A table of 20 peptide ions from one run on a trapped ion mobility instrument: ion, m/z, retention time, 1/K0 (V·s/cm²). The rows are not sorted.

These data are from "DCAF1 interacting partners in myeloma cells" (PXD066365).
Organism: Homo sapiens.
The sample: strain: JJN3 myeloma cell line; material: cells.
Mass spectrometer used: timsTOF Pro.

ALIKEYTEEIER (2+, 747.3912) RT 62.2 min; 1/K0 = 1.009
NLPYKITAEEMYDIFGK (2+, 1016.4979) RT 100.1 min; 1/K0 = 1.180
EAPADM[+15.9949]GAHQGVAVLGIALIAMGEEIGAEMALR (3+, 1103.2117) RT 118.9 min; 1/K0 = 1.317
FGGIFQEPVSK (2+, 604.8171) RT 70.9 min; 1/K0 = 0.881
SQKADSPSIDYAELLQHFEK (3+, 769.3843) RT 91.4 min; 1/K0 = 1.030
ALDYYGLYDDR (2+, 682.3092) RT 77.5 min; 1/K0 = 0.953
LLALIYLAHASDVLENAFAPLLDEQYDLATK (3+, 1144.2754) RT 118.9 min; 1/K0 = 1.217
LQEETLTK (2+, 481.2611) RT 36.6 min; 1/K0 = 0.798
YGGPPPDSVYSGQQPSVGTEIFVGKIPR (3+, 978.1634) RT 90.2 min; 1/K0 = 1.014
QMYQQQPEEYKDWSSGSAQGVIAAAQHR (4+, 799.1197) RT 76.1 min; 1/K0 = 0.974
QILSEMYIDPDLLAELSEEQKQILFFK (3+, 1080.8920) RT 115.7 min; 1/K0 = 1.231
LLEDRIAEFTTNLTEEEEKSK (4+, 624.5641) RT 91.8 min; 1/K0 = 0.864
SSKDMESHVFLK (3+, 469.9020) RT 42.0 min; 1/K0 = 0.769
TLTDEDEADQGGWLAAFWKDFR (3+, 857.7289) RT 111.3 min; 1/K0 = 1.061
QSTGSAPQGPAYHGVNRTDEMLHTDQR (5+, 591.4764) RT 48.3 min; 1/K0 = 0.876
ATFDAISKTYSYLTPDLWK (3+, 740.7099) RT 103.2 min; 1/K0 = 0.963
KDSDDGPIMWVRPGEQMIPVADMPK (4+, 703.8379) RT 95.6 min; 1/K0 = 0.946
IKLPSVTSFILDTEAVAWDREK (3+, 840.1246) RT 107.5 min; 1/K0 = 1.039
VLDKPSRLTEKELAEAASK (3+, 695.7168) RT 54.5 min; 1/K0 = 0.921
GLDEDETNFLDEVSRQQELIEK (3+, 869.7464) RT 98.6 min; 1/K0 = 0.946